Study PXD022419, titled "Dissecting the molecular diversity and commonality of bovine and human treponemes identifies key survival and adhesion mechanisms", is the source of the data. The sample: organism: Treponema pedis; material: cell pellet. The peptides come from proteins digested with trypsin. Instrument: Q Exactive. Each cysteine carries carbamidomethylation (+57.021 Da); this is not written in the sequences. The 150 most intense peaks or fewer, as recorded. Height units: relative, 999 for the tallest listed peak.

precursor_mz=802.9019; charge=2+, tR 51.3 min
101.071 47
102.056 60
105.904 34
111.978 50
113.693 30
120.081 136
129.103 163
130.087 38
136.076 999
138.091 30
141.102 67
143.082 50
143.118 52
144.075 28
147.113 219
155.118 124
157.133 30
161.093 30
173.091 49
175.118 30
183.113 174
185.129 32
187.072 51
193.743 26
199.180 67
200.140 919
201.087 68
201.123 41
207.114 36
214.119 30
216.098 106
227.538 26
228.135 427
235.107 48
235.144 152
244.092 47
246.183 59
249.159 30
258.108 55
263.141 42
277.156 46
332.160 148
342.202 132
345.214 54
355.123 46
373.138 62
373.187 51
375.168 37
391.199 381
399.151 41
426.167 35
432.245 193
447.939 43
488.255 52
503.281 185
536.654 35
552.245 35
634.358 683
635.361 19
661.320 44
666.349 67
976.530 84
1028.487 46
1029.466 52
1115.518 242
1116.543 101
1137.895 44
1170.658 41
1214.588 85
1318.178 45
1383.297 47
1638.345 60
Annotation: y1 +K at 147.113 | y2 +V at 246.183 | y4 +GE at 432.245 | y5 +A at 503.281 | y6 +Y at 666.349 | y9 +FNT at 1028.487 | y10 +S at 1115.518 | y11 +V at 1214.588 | b2 +NL at 228.135 | b3 +Y at 391.199 | y1-H2O at 129.103 | y1-NH3 at 130.087 | b3-H2O at 373.187 | a2 at 200.140 | internal GE at 187.072 | internal SF-CO at 207.114 | internal NT at 216.098 | internal SF at 235.107 | internal YV-CO at 235.144 | internal LY-CO at 249.159 | internal AGE at 258.108 | internal YV at 263.141 | internal LY at 277.156 | Imm-E at 102.056 | Imm-F at 120.081 | Imm-Y at 136.076
Call: NLYVSFNTYAGEVK
Confidence in the match: 99%
Alternatives: none found
Mods: none
Precursor mass error: +0.6 ppm
Share of listed intensity explained: 61%
Cleavages seen: 9 of 13
Precursor neutral mass: 1603.789 Da
Residues the ladder does not order: N1-L2, F6-T8, G11-E12